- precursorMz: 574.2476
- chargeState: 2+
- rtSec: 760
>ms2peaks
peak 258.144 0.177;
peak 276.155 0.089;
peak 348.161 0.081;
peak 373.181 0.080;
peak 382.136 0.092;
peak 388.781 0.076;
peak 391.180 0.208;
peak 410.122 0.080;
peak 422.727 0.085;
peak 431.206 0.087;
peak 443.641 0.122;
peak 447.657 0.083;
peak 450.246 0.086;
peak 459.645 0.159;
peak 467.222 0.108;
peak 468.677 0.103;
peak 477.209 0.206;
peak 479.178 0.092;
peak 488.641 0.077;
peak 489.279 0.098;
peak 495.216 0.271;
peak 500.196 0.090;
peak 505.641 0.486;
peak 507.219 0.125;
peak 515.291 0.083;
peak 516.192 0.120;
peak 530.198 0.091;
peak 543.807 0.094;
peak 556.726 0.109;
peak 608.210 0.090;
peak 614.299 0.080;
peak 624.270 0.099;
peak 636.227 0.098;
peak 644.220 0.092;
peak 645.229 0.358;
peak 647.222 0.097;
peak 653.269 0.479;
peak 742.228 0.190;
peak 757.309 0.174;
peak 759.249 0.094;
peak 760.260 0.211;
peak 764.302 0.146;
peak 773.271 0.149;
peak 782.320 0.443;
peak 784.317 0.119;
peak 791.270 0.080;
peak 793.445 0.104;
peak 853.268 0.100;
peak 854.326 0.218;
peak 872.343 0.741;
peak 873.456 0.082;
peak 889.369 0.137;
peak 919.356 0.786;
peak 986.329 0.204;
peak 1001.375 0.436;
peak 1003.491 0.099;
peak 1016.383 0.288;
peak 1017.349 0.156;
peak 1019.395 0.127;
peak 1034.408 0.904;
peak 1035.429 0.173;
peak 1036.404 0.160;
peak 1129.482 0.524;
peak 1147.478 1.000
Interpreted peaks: 258.14 y2-H2O; 276.16 y2; 348.16 b3-H2O; 382.14 internal-DHE; 391.18 y3; 467.22 a4; 477.21 b4-H2O; 495.22 b4; 624.27 b5-H2O; 653.27 y5; 757.31 b6; 764.30 y6-H2O; 782.32 y6; 854.33 b7-H2O; 872.34 b7; 919.36 y7; 1001.38 b8; 1016.38 y8-H2O; 1034.41 y8; 1147.48 precursor
Shortlist: {"IDHEFDDEK": "99%"}
Modifications: none | Molecular formula: C49H70N12O20 | Theoretical neutral mass: 1146.4829 Da | Precursor mass error: -2.0 ppm | Share of listed intensity explained: 54% | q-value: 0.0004 | Observed mass: 1146.481 Da

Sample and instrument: Cleaved with trypsin. Measured on timsTOF Pro.